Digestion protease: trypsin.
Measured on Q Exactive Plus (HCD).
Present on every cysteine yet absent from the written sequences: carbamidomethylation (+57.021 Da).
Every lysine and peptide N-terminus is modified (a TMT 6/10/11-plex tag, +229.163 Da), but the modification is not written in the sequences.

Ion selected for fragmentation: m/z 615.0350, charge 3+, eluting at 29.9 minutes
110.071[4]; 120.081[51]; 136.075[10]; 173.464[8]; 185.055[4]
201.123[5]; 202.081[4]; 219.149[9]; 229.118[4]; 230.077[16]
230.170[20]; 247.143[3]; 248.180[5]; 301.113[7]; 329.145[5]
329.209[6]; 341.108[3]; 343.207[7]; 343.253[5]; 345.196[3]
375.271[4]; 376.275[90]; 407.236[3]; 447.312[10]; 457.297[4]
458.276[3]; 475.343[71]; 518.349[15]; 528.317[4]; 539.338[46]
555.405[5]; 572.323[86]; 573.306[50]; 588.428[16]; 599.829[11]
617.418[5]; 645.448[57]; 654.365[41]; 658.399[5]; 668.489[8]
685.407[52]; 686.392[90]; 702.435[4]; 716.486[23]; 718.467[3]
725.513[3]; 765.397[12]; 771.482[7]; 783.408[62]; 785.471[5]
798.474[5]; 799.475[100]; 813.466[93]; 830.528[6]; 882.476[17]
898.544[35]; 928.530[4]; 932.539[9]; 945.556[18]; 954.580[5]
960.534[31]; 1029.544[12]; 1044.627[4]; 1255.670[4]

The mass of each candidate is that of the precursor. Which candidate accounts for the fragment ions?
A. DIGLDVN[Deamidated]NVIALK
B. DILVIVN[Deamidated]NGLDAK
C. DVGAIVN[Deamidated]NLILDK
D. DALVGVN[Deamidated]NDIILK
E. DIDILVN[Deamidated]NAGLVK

Answer: E (DIDILVN[Deamidated]NAGLVK). b and y ions matched: 3 for A, 4 for B, 4 for C, 3 for D and 15 for E.

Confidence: high
Could also be: DIDILVNN[Deamidated]AGLVK - very low
Annotated peaks, assuming the first: 799.475 = b5+ | 686.392 = b4+ | 376.275 = y1+ | 475.343 = y2+ | 645.448 = y4+ | 573.306 = b3+ | 898.544 = b6+ | 716.486 = y5+ | 230.170 = cleaved tag | 945.556 = y7+ | 230.077 = int. N[Deamidated]N | 588.428 = y3+ | 301.113 = int. N[Deamidated]NA | 771.482 = a5+ | 830.528 = y6+ | 329.145 = int. VN[Deamidated]N | 658.399 = a4+ | 201.123 = int. ID-CO | 229.118 = int. ID | 928.530 = y7-NH3+ | 202.081 = int. N[Deamidated]N-CO | 1044.627 = y8+ | 1255.670 = b10+ | 458.276 = b2+ | 345.196 = b1+